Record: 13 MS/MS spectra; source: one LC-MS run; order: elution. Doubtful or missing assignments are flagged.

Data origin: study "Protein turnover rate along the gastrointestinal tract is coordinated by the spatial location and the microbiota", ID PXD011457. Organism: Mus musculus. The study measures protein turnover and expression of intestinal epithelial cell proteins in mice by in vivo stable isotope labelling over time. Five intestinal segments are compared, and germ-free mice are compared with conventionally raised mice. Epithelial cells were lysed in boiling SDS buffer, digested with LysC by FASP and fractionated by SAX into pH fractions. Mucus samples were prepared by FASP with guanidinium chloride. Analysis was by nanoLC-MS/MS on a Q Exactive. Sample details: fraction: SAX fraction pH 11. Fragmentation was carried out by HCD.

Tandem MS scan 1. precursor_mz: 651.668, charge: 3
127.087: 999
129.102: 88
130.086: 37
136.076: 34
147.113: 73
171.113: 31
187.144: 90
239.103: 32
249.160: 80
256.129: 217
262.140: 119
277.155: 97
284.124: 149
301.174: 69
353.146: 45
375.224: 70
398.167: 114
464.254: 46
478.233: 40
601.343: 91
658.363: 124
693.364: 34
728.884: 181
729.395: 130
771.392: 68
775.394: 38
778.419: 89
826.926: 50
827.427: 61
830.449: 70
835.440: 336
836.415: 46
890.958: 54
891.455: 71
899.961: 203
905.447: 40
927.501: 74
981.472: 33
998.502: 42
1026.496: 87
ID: [+57.0215]-PENVASRSGAPTAGPGSRGK (moderate)
Matched peaks:
- a1, 127.087
- y1-H2O, 129.102
- y1-NH3, 130.086
- y1, 147.113
- int VA, 171.113
- a2, 256.129
- b2, 284.124
- y6 2+, 301.174
- b3, 398.167
- y10 2+, 464.254
- b9 2+, 478.233
- y6, 601.343
- y7, 658.363
- y15 2+, 693.364
- y16 2+, 728.884
- y8, 729.395
- y17 2+, 778.419
- y18-NH3 2+, 826.926
- y18-NH3 2+ 13C, 827.427
- y9, 830.449
- y18 2+, 835.440
- y19-H2O 2+, 890.958
- y19-NH3 2+, 891.455
- y19 2+, 899.961
- y10, 927.501
- a10, 998.502
- b10, 1026.496

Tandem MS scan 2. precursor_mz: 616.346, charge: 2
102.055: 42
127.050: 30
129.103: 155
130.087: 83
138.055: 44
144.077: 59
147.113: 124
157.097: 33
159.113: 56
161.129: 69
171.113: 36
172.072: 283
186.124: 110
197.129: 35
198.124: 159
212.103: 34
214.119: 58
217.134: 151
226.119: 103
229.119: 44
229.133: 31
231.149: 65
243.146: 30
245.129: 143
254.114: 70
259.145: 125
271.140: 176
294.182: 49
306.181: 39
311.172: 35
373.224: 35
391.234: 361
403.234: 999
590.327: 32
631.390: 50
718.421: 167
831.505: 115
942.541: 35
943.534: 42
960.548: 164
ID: NGVELSSLRQK isolated at M+1 (very strong)
Matched peaks:
- immonium E, 102.055
- y1-H2O, 129.103
- y1-NH3, 130.087
- a2, 144.077
- y1, 147.113
- b2, 172.072
- a3, 243.146
- b3-NH3, 254.114
- b3, 271.140
- y5, 631.390
- y6, 718.421
- y7, 831.505
- y8-H2O, 942.541
- y8, 960.548

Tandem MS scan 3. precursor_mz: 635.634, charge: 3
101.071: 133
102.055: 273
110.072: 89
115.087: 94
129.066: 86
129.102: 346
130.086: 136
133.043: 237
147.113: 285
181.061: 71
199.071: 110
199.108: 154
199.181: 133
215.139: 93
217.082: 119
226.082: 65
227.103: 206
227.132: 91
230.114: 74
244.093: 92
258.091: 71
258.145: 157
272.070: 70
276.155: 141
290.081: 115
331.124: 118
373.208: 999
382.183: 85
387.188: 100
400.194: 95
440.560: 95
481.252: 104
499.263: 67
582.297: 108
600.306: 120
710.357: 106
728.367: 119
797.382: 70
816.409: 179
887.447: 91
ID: ENRVTQC[+57.0215]EASENIPEK isolated at M+1 (very strong)
Matched peaks:
- immonium Q, 101.071
- a1, 102.055
- y1-H2O, 129.102
- y1-NH3, 130.086
- immonium C(cam), 133.043
- y1, 147.113
- int SE-H2O, 199.071
- int PE-CO, 199.108
- int SE, 217.082
- b2-H2O, 226.082
- int PE, 227.103
- int TQ, 230.114
- b2, 244.093
- y2-H2O, 258.145
- int C[+57.0215]E-H2O, 272.070
- y2, 276.155
- int C[+57.0215]E, 290.081
- int SEN, 331.124
- y3, 373.208
- b3-H2O, 382.183
- b3, 400.194
- b4-H2O, 481.252
- b4, 499.263
- b5-H2O, 582.297
- b5, 600.306
- b6-H2O, 710.357
- b6, 728.367
- y7, 816.409
- y8, 887.447

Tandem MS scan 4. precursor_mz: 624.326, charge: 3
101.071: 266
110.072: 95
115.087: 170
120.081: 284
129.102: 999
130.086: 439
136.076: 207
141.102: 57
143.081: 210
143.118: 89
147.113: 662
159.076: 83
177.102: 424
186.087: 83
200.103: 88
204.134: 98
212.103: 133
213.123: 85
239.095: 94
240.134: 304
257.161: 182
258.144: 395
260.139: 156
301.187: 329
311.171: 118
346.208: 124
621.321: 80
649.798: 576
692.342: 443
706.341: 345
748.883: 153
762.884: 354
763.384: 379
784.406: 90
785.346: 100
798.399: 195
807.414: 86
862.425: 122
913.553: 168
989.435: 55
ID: APDERRQEMANILAQK isolated at M+1 (strong)
Matched peaks:
- immonium Q, 101.071
- y1-H2O, 129.102
- y1-NH3, 130.086
- a2, 141.102
- y1, 147.113
- y2-H2O, 257.161
- y2-NH3, 258.144
- y3, 346.208
- b11 2+, 649.798
- b12 2+, 706.341
- b13 2+, 762.884
- b13 2+ 13C, 763.384
- b14 2+, 798.399
- b15 2+, 862.425

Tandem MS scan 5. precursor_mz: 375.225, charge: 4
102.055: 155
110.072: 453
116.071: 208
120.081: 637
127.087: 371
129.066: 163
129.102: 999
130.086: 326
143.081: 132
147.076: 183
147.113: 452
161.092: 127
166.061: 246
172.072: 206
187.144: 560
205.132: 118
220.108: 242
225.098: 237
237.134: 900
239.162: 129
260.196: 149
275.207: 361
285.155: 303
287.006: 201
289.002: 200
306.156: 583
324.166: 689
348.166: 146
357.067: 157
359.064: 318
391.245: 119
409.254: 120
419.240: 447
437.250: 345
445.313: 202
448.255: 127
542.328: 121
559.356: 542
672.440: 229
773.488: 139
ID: VHSLLSSTINGIKK isolated at M+1 (very strong)
Matched peaks:
- immonium H, 110.072
- y1-H2O, 129.102
- y1-NH3, 130.086
- y1, 147.113
- int NG, 172.072
- int HS, 225.098
- b2, 237.134
- y2, 275.207
- int ING, 285.155
- b3-H2O, 306.156
- b3, 324.166
- a4, 409.254
- b4-H2O, 419.240
- b4, 437.250
- y4, 445.313
- y5-NH3, 542.328
- y5, 559.356
- y6, 672.440
- y7, 773.488

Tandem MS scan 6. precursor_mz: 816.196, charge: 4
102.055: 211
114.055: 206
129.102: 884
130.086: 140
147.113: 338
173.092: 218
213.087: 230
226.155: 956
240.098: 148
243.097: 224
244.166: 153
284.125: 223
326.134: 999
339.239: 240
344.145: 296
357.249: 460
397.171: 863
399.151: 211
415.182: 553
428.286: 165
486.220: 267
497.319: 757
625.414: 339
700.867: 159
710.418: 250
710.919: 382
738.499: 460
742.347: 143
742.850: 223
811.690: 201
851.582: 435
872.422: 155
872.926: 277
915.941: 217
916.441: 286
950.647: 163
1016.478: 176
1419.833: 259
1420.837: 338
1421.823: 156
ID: QQNQASRSQTATAEPKIPGEDAVLLKPRPK isolated at M+3 (strong)
Matched peaks:
- immonium E, 102.055
- y1-H2O, 129.102
- y1-NH3, 130.086
- y1, 147.113
- y2-H2O, 226.155
- b2-NH3, 240.098
- y2, 244.166
- int PGE, 284.125
- int PKI, 339.239
- int PGED, 399.151
- int EDAV, 415.182
- y4, 497.319
- y5, 625.414
- y13 2+, 710.418
- y13 2+ 13C, 710.919
- y6, 738.499
- b14-H2O 2+, 742.347
- b14-H2O 2+ 13C, 742.850
- y7, 851.582
- y8, 950.647
- y13, 1419.833
- y13 13C, 1420.837

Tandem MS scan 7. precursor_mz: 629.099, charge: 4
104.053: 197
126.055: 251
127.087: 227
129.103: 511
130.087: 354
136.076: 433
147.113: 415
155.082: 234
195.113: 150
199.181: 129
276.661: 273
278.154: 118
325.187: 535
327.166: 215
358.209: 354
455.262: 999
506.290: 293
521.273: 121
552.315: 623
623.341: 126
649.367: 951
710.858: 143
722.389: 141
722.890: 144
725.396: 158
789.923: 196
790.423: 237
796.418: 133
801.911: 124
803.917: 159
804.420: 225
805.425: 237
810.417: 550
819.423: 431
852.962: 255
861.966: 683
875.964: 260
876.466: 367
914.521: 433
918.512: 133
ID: EGAAGTPRARPTSAGGLSLLPPPPGGK isolated at M+1 (strong)
Matched peaks:
- int PG-CO, 127.087
- y1-H2O, 129.103
- y1-NH3, 130.087
- y1, 147.113
- int PG, 155.082
- int PP, 195.113
- y6 2+, 276.661
- y7 2+, 325.187
- int AGTP, 327.166
- y4, 358.209
- y5, 455.262
- y6, 552.315
- y7, 649.367
- b18-H2O 2+, 810.417
- b18 2+, 819.423
- b19 2+, 875.964
- b19 2+ 13C, 876.466

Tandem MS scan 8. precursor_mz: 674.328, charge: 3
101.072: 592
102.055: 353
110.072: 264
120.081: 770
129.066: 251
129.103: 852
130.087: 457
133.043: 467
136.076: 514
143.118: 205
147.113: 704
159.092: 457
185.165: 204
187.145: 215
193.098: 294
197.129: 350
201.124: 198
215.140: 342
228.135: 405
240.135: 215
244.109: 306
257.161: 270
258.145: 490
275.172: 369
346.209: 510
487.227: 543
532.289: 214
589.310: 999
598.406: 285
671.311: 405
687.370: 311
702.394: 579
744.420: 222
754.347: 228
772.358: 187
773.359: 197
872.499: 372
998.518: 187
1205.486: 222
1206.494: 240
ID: DRQSPSTC[+57.0215]SEGLLGWAQK isolated at M+1 (strong)
Matched peaks:
- immonium Q, 101.072
- immonium E, 102.055
- y1-H2O, 129.103
- y1-NH3, 130.087
- immonium C(cam), 133.043
- y1, 147.113
- immonium W, 159.092
- int GW, 244.109
- y2-H2O, 257.161
- y2-NH3, 258.145
- y2, 275.172
- y3, 346.209
- b4, 487.227
- y4, 532.289
- y5, 589.310
- b6, 671.311
- y6, 702.394
- b7-H2O, 754.347
- b7, 772.358
- b7 13C, 773.359
- y8, 872.499
- b11, 1205.486
- b11 13C, 1206.494

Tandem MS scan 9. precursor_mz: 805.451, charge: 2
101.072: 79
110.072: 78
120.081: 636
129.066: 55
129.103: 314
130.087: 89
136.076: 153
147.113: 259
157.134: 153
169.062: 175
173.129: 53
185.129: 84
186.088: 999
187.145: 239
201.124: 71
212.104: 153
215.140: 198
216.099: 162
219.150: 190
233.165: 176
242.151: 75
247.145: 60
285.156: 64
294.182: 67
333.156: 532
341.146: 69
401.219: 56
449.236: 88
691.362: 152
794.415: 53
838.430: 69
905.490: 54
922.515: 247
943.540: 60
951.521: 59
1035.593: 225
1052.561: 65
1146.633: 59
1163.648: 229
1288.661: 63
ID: GQFLQLSQYRQLK isolated at M+1 (very strong)
Matched peaks:
- immonium Q, 101.072
- immonium F, 120.081
- y1-H2O, 129.103
- y1-NH3, 130.087
- immonium Y, 136.076
- y1, 147.113
- b2-NH3, 169.062
- int LS-CO, 173.129
- b2, 186.088
- int LS, 201.124
- int SQ, 216.099
- int LQ, 242.151
- b3, 333.156
- y7-NH3, 905.490
- y7, 922.515
- y8, 1035.593
- y9-NH3, 1146.633
- y9, 1163.648

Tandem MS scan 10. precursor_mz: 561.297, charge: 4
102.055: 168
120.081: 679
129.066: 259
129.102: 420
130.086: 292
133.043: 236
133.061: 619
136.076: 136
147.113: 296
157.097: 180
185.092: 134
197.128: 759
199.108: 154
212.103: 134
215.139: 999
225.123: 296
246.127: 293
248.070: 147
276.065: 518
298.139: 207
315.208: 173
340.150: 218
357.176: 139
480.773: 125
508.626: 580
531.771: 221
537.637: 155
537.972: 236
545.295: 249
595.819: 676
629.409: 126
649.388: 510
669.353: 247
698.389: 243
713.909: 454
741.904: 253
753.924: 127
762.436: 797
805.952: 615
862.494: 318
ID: EIDC[+57.0215]LSPEAQRLAEARLAAK isolated at M+1 (strong)
Matched peaks:
- a1, 102.055
- y1-H2O, 129.102
- y1-NH3, 130.086
- immonium C(cam), 133.043
- y1, 147.113
- int SP-CO, 157.097
- int SP, 185.092
- a2, 215.139
- b2-H2O, 225.123
- int DC[+57.0215]-CO, 248.070
- int DC[+57.0215], 276.065
- int PEA, 298.139
- y6 2+, 315.208
- b3-H2O, 340.150
- y14 3+, 508.626
- y15 3+, 537.637
- y15 3+ 13C, 537.972
- y6, 629.409
- y12 2+, 649.388
- y13 2+, 713.909
- y14-NH3 2+, 753.924
- y14 2+, 762.436
- y15 2+, 805.952
- y16 2+, 862.494

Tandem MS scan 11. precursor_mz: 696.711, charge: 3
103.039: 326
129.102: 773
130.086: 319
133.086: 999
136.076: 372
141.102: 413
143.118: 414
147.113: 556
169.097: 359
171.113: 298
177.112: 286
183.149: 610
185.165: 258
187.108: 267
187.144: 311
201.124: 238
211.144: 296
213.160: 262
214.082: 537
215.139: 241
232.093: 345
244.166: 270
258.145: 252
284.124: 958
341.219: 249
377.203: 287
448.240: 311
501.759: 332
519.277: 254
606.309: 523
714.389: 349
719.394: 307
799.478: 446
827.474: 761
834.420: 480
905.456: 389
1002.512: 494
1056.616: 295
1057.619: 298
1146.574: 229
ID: GQGRTLTLLGSPADISAATEK isolated at M+2 (very strong)
Matched peaks:
- y1-H2O, 129.102
- y1-NH3, 130.086
- y1, 147.113
- y2-H2O, 258.145
- int PAD, 284.124
- y3, 377.203
- y4, 448.240
- y10 2+, 501.759
- y5, 519.277
- y6, 606.309
- b7, 714.389
- y7, 719.394
- a8, 799.478
- b8, 827.474
- y8, 834.420
- y9, 905.456
- y10, 1002.512
- y12, 1146.574

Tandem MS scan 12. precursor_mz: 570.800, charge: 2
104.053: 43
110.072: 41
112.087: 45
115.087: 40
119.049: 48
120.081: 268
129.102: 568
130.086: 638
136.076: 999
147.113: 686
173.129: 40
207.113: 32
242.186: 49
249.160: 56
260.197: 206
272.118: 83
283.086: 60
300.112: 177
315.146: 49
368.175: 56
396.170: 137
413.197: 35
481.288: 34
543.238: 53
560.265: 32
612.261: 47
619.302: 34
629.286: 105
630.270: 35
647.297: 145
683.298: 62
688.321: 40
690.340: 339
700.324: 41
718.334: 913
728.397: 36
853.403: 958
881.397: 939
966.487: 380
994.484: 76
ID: C[+39.9949]RIFSAYIK (moderate)
Matched peaks:
- immonium R-NH3, 112.087
- immonium F, 120.081
- y1-H2O, 129.102
- y1-NH3, 130.086
- immonium Y, 136.076
- y1, 147.113
- y2-H2O, 242.186
- y2, 260.197
- a2, 272.118
- b2-NH3, 283.086
- b2, 300.112
- b5-H2O 2+, 315.146
- b3-NH3, 396.170
- b3, 413.197
- b4-NH3, 543.238
- b4, 560.265
- a5, 619.302
- b5-H2O, 629.286
- b5-NH3, 630.270
- b5, 647.297
- a6, 690.340
- b6-H2O, 700.324
- b6, 718.334
- y6, 728.397
- a7, 853.403
- b7, 881.397
- a8, 966.487
- b8, 994.484

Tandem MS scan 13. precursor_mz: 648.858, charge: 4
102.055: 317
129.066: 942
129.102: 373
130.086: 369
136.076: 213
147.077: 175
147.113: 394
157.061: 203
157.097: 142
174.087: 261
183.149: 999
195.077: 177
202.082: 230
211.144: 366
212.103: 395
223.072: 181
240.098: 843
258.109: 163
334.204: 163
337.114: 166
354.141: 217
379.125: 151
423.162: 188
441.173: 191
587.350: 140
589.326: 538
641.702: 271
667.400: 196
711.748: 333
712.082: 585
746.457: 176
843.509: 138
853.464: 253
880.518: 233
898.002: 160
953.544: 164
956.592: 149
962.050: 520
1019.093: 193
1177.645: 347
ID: EQNSPIYISRIIPGGIADRHGGLK isolated at M+1 (strong)
Matched peaks:
- a1, 102.055
- y1-H2O, 129.102
- y1-NH3, 130.086
- immonium Y, 136.076
- y1, 147.113
- int NS-CO, 174.087
- int PI-CO, 183.149
- int NS, 202.082
- int PI, 211.144
- int PGG, 212.103
- b2-H2O, 240.098
- b2, 258.109
- y6 2+, 334.204
- b3-H2O, 354.141
- b4-H2O, 441.173
- y17 3+, 587.350
- y12 2+, 589.326
- y18 3+, 641.702
- y6, 667.400
- y20 3+, 711.748
- y20 3+ 13C, 712.082
- y8, 853.464
- y17 2+, 880.518
- y18-NH3 2+, 953.544
- y18 2+, 962.050
- y12, 1177.645